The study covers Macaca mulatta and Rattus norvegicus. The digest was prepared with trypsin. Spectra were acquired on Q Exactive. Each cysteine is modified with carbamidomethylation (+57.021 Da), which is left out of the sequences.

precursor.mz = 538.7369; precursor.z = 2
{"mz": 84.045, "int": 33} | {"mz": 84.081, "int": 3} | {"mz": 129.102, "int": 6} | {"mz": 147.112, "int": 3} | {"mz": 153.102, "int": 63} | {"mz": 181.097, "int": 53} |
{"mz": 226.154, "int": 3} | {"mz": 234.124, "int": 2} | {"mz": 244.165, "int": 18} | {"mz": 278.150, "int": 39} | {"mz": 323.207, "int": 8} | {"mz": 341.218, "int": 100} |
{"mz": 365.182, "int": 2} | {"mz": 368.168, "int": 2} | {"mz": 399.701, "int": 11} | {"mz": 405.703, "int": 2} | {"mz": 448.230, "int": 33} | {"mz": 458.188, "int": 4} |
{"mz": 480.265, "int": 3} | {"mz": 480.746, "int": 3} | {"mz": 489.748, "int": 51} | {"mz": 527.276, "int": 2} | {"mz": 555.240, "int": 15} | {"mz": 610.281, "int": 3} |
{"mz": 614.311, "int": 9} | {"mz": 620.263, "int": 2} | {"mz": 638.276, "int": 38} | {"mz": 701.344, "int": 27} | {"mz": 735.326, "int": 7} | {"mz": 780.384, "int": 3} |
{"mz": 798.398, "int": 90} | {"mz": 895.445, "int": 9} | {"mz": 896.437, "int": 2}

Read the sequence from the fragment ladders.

The neutral mass calculated from the precursor m/z 538.7369 and charge 2+ is 1075.459 Da.

y fragments, read from the C-terminus, starting with one water and one proton (19.018):
y1 147.112: +128.094 = K
y2 244.165: +97.053 = P
y3 341.218: +97.053 = P
y5 527.276: +186.058 = a gap, perhaps A + D, or E + G
y6 614.311: +87.035 = S
y7 701.344: +87.033 = S
y8 798.398: +97.054 = P
y9 895.445: +97.047 = P
Step from the final y ion to the whole peptide (MH+): 181.02 = T(+79.97)

Reading, N- to C-terminus: T[Phospho]PPSS[186.058]PPK (unresolved stretches are given as masses).

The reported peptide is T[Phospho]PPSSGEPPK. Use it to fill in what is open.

GE accounts for the 186.058 gap (calc. 186.064).
Calculated mass 1075.459 Da; observed 1075.459 Da.

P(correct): 99%
Fragment matches: 341.22 = y3, 798.40 = y8, 181.10 = b2-H3PO4, 489.75 = p-H3PO4 2+, 278.15 = b3-H3PO4, 638.28 = b7-H3PO4, 448.23 = y9 2+, 84.05 = imm E-H2O, 701.34 = y7, 244.17 = y2, 555.24 = int PPSSGE, 399.70 = y8 2+, 614.31 = y6, 895.45 = y9, 323.21 = y3-H2O, 735.33 = b8-H3PO4, 129.10 = y1-H2O, 458.19 = int PSSGE, 147.11 = y1, 84.08 = imm K-NH3, 226.15 = y2-H2O, 780.38 = y8-H2O, 365.18 = b4-H3PO4, 527.28 = y5